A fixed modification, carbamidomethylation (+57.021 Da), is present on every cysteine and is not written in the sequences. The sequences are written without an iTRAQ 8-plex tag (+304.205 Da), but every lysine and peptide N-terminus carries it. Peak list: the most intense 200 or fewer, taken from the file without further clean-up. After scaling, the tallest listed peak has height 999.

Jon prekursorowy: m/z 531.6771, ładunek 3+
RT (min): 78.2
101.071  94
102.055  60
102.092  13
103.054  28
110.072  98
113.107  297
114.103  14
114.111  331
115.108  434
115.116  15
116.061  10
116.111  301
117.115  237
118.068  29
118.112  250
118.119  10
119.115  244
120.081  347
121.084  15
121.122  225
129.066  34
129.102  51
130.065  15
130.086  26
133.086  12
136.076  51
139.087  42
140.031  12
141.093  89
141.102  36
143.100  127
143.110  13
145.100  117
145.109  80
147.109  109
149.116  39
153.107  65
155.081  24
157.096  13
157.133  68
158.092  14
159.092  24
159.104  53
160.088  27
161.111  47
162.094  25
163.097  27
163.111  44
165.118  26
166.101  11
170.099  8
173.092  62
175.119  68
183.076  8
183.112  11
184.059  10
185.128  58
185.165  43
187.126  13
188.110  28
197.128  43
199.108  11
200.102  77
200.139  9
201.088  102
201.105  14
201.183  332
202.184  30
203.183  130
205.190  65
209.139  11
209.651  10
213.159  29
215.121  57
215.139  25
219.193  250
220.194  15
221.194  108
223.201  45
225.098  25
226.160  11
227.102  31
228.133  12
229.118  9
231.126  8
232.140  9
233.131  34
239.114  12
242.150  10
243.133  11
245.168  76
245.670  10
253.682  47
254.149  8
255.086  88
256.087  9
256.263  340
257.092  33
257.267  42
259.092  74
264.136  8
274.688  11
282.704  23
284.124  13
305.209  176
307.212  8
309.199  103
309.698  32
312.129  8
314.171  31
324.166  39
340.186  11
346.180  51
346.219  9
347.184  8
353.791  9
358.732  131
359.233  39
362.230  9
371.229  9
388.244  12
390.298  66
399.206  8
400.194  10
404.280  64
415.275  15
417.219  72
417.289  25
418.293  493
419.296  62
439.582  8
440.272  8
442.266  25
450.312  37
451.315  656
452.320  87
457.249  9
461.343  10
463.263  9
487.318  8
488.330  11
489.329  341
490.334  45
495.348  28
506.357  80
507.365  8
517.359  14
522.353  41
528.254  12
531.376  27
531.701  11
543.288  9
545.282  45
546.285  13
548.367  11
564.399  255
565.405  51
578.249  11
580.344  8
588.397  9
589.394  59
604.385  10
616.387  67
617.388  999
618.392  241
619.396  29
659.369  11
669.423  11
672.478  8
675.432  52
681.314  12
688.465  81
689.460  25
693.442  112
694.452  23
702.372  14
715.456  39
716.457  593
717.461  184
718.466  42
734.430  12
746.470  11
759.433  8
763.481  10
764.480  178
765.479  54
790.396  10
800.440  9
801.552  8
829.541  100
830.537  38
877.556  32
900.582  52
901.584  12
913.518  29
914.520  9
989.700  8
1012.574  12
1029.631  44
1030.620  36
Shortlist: {"LAARLEALK": "uncertain, 55%", "LAARLAELK": "outside chance, 35%"}
Measured neutral mass: 1592.009 Da
Fragment assignments, assuming the first: 451.315 = y1, 716.457 = b4, 418.293 = b1, 115.108 = reporter ion, 489.329 = b2, 114.111 = reporter ion, 116.111 = reporter ion, 113.107 = reporter ion, 564.399 = y2, 118.112 = reporter ion, 119.115 = reporter ion, 117.115 = reporter ion, 121.122 = reporter ion, 717.461 = b4 13C, 764.480 = y4, 305.209 = cleaved tag, 358.732 = b4^2, 829.541 = b5, 452.320 = y1 13C, 390.298 = a1, 419.296 = b1 13C, 102.055 = immonium E, 765.479 = y4 13C, 565.405 = y2 13C, 490.334 = b2 13C, 1029.631 = b7, 718.466 = b4 13C2, 359.233 = b4^2 13C, 830.537 = b5 13C, 877.556 = y5, 314.171 = internal LEA, 282.704 = y2^2, 115.116 = reporter ion, 415.275 = b5^2, 114.103 = reporter ion, 746.470 = y4-H2O, 226.160 = y1^2, 461.343 = a2, 118.119 = reporter ion, 801.552 = a5

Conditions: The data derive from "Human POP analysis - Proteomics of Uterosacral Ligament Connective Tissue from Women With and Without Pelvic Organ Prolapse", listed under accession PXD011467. Sample species: Homo sapiens. Recorded for this sample: material: uterosacral ligament connective tissue. Enzymatic digestion was performed using trypsin. Data acquired on Q Exactive.